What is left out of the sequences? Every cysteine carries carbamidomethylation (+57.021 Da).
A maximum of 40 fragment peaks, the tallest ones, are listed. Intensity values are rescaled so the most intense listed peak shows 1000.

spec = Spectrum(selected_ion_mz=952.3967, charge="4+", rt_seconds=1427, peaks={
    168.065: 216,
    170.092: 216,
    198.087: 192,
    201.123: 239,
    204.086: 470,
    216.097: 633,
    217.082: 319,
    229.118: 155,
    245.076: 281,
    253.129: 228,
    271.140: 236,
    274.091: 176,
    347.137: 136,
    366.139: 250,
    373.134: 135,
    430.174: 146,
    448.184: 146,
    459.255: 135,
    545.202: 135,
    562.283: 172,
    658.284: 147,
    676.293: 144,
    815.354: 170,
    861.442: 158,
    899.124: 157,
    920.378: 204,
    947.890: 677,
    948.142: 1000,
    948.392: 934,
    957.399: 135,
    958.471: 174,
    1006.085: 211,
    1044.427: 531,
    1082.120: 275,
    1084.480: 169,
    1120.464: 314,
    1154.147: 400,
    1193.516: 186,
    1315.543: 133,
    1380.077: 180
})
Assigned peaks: y5+ at 562.283, y8+ +GNK at 861.442, y20++ at 1084.480, y22++ +SM at 1193.516, y24++ +DE at 1315.543, y25++ +E at 1380.077, y27+++ +EQ at 1006.085, y28+++ +D at 1044.427, y29+++ +L at 1082.120, y30+++ +D at 1120.464, y31+++ +T at 1154.147, b3+ +GGT at 216.097, b4+ +M at 347.137, b5+ +T at 448.184, b7+ +DL at 676.293, b3-H2O+ at 198.087, b5-H2O+ at 430.174, b6-H2O+ at 545.202, b7-H2O+ at 658.284, precursor-H2O++++ at 947.890, precursor-NH3++++ at 948.142, internal DL-CO at 201.123, internal TD at 217.082, internal DL at 229.118, internal DE at 245.076, internal DEQ at 373.134, precursor-NH3++++ iso1 at 948.392
Proposed peptides:
1. GGTMTDLDEQEDESMETTGKDEDENSTGNKGEQTK, 90%
Calculated monoisotopic mass: 3805.5538 Da | Precursor error: +1.0 ppm | Order not fixed by the main ion series: G1-T3, E9-Q10, D12-E13, S14-M15, E16-T27, G28-K30, G31-K35

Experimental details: The sample was digested using trypsin. Tandem mass spectra were obtained by HCD.